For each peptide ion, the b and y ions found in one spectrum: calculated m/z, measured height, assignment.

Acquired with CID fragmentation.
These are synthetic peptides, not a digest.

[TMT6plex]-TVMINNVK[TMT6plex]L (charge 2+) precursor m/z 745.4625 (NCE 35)
331.218 12 b1
430.286 16 b2
489.360 24 y2
530.823 1 y7++
561.327 27 b3
580.357 7 y8++
588.428 8 y3
674.411 17 b4
679.915 100 b8++
702.471 12 y4
788.454 8 b5
816.514 24 y5
902.497 13 b6
929.598 24 y6
1001.565 16 b7
1060.639 27 y7
1159.707 13 y8

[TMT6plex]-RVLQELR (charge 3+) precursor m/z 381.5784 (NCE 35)
175.119 16 y1
193.639 8 b1++
243.174 2 b2++
288.203 84 y2
299.716 4 b3++
363.745 12 b4++
417.246 13 y3
428.266 100 b5++
484.808 14 b6++
485.340 25 b2
545.304 14 y4
598.424 1 b3
658.388 4 y5
726.482 1 b4
757.457 1 y6

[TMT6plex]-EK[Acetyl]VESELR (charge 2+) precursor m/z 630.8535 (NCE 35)
288.203 61 y2
359.213 9 b1
379.218 1 b4++
417.246 1 y3
487.256 3 b6++
504.278 35 y4
529.318 35 b2
732.389 10 y6
757.429 56 b4
844.461 16 b5
902.494 20 y7
973.504 100 b6
1086.588 17 b7

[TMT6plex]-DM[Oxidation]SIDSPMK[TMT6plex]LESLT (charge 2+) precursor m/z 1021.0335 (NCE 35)
345.197 8 b1
492.233 1 b2
579.265 2 b3
692.349 5 b4
731.905 1 y11++
740.383 11 b9++
796.925 15 b10++
807.376 62 b5
861.446 25 b11++
894.408 7 b6
904.962 22 b12++
919.566 6 y6
961.504 26 b13++
1050.607 3 y7
1122.501 3 b8
1147.659 17 y8
1234.691 100 y9
1349.718 11 y10
1462.802 3 y11
1549.834 3 y12
1696.870 4 y13

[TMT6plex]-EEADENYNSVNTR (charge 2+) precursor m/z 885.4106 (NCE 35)
276.167 2 y2
345.680 3 y6++
359.213 11 b1
390.210 5 y3
488.255 15 b2
489.278 8 y4
548.755 6 y9++
559.292 10 b3
576.310 9 y5
606.268 4 y10++
674.319 81 b4
690.353 12 y6
706.308 3 y12++
803.362 20 b5
853.416 100 y7
917.405 12 b6
967.459 22 y8
1080.468 11 b7
1096.502 65 y9
1194.511 12 b8
1211.529 11 y10
1281.543 6 b9
1282.566 19 y11
1380.612 5 b10
1411.608 9 y12
1494.655 5 b11
1595.702 7 b12

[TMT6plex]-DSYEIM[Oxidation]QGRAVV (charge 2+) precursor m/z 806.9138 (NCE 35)
345.197 54 b1
432.229 12 b2
444.293 4 y4
445.250 1 y8++
501.314 11 y5
591.303 2 y10++
595.292 16 b3
629.373 11 y6
634.819 5 y11++
663.321 46 b9++
698.840 33 b10++
724.335 80 b4
748.374 89 b11++
776.408 100 y7
837.419 42 b5
889.492 30 y8
984.455 17 b6
1018.535 10 y9
1112.513 8 b7
1169.535 6 b8
1181.598 9 y10
1268.630 44 y11

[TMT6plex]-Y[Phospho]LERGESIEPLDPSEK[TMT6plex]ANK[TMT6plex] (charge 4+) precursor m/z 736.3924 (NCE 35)
376.276 2 y1
436.217 5 b4++
459.810 4 y4++
473.200 2 b1
490.319 2 y2
519.640 1 y10+++
524.332 2 y5++
529.250 6 b6++
561.356 2 y3
567.848 2 y6++
572.766 1 b7++
616.374 100 y7++
629.308 2 b8++
672.374 2 y14+++
673.888 2 y8++
693.829 23 b9++
715.327 7 b3
742.355 1 b10++
778.956 15 y10++
798.897 3 b11++
818.417 1 b17+++
843.477 3 y11++
856.411 89 b12++
871.428 1 b4
900.019 3 y12++
943.535 5 y13++
1036.567 3 y15++
1057.492 1 b6
1231.741 1 y7
1386.650 1 b9

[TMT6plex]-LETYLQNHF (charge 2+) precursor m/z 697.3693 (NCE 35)
303.145 20 y2
343.254 6 b1
417.188 11 y3
472.297 12 b2
545.247 5 y4
573.345 10 b3
614.830 73 b8++
658.331 8 y5
736.408 37 b4
821.394 6 y6
849.492 47 b5
922.442 7 y7
977.551 70 b6
1051.484 4 y8
1091.593 100 b7

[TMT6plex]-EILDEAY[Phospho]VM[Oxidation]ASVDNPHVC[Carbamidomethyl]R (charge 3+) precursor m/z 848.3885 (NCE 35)
286.142 11 y4++
334.668 6 y5++
335.150 25 y2
359.213 8 b1
391.690 23 y6++
434.218 24 y3
449.203 5 y7++
472.297 7 b2
498.738 5 y8++
542.254 18 y9++
571.277 20 y4
577.772 15 y10++
585.381 12 b3
651.290 16 y11++
668.330 100 y5
700.408 93 b4
782.373 48 y6
822.339 94 y13++
829.450 49 b5
857.857 2 y14++
897.400 66 y7
900.488 50 b6
922.379 8 y15++
979.892 6 y16++
996.468 27 y8
1036.434 9 y17++
1055.474 39 b16++
1083.500 34 y9
1092.976 9 y18++
1105.008 32 b17++
1143.517 66 b7
1154.537 28 y10
1185.023 22 b18++
1242.586 46 b8
1301.573 9 y11
1389.621 16 b9
1400.641 5 y12
1460.658 7 b10
1643.671 1 y13
1646.759 1 b12
1761.786 11 b13
1875.828 1 b14

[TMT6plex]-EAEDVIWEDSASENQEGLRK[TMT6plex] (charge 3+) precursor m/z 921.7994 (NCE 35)
351.745 11 y4++
359.213 8 b1
376.276 10 y1
430.250 3 b2
480.295 1 y6++
532.377 2 y2
537.317 21 y7++
559.292 8 b3
601.838 4 y8++
645.461 6 y3
674.319 48 b4
680.873 5 y10++
702.482 10 y4
724.389 100 y11++
773.388 28 b5
781.902 23 y12++
831.525 2 y5
846.424 9 y13++
886.472 35 b6
939.463 15 y14++
959.584 2 y6
996.005 16 y15++
1045.539 28 y16++
1072.551 6 b7
1073.626 9 y7
1103.053 13 y17++
1167.574 7 y18++
1194.561 10 b19++
1201.594 11 b8
1202.669 17 y8
1289.701 4 y9
1316.621 32 b9
1360.738 3 y10
1403.653 2 b10
1447.770 2 y11
1474.690 3 b11
1562.797 3 y12
1690.765 3 b13
1691.840 3 y13
1804.807 1 b14
1877.919 3 y14

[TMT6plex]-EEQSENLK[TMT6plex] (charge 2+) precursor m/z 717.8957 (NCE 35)
359.213 69 b1
366.726 1 y4++
376.276 81 y1
410.242 1 y5++
474.272 3 y6++
488.255 94 b2
489.360 66 y2
538.793 3 y7++
603.403 85 y3
616.314 70 b3
703.346 37 b4
732.445 30 y4
819.477 86 y5
832.389 78 b5
946.432 78 b6
947.536 100 y6
1059.516 77 b7
1076.578 75 y7

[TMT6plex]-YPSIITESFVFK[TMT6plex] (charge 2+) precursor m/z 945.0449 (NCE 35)
376.276 18 y1
393.234 51 b1
490.286 2 b2
523.344 36 y2
577.318 12 b3
622.413 18 y3
690.402 24 b4
748.932 4 y11++
769.481 14 y4
803.486 25 b5
856.513 37 y5
904.534 10 b6
985.556 14 y6
1033.577 17 b7
1086.603 45 y7
1120.609 9 b8
1199.687 36 y8
1267.677 9 b9
1312.771 6 y9
1366.746 18 b10
1399.803 4 y10
1496.856 100 y11
1513.814 7 b11